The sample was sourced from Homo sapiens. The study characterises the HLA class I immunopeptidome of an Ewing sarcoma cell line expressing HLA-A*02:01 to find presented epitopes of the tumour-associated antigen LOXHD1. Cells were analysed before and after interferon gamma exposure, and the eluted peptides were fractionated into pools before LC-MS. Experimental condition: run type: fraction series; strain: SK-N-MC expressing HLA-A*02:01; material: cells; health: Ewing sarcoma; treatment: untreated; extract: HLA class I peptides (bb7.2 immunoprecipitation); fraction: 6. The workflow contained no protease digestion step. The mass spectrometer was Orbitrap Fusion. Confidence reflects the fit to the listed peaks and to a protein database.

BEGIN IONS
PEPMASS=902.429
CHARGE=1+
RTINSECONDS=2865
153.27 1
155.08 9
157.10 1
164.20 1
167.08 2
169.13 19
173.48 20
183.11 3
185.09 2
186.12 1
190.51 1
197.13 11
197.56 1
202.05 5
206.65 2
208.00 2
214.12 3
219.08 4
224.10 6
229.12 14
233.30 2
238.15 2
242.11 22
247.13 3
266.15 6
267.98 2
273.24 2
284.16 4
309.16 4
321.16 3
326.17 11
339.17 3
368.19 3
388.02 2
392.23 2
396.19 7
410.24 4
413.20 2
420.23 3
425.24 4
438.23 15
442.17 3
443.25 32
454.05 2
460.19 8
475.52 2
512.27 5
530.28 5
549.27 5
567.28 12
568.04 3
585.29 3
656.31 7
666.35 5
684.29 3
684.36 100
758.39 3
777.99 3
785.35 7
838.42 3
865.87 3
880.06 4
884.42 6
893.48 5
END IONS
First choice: AM(+15.99)PGSPVEV 99%
Modified residues: oxidation on M2
Chemical formula: C38H63N9O14S
Bond coverage: 5 of 8
Residues whose order the peaks leave open: A1-M2, P3-G4, P6-V7
Annotation:
  247.13 y2+
  443.25 y4+
  530.28 y5+
  684.36 y7+
  219.08 b2+
  460.19 b5+
  656.31 b7+
  785.35 b8+
  229.12 y2-H2O+
  425.24 y4-H2O+
  512.27 y5-H2O+
  666.35 y7-H2O+
  155.08 b2-CH4SO+
  309.16 b4-CH4SO+
  396.19 b5-CH4SO+
  442.17 b5-H2O+
  884.42 precursor-H2O+
  157.10 SP-CO internal
  167.08 SP-H2O internal
  169.13 PV-CO internal
  185.09 SP internal
  197.13 PV internal
  224.10 PGS-H2O internal
  242.11 PGS internal
  266.15 SPV-H2O internal
  284.16 SPV internal
  326.17 PVE internal
  339.17 PGSP internal
  413.20 SPVE internal
  438.23 PGSPV internal
  567.28 PGSPVE internal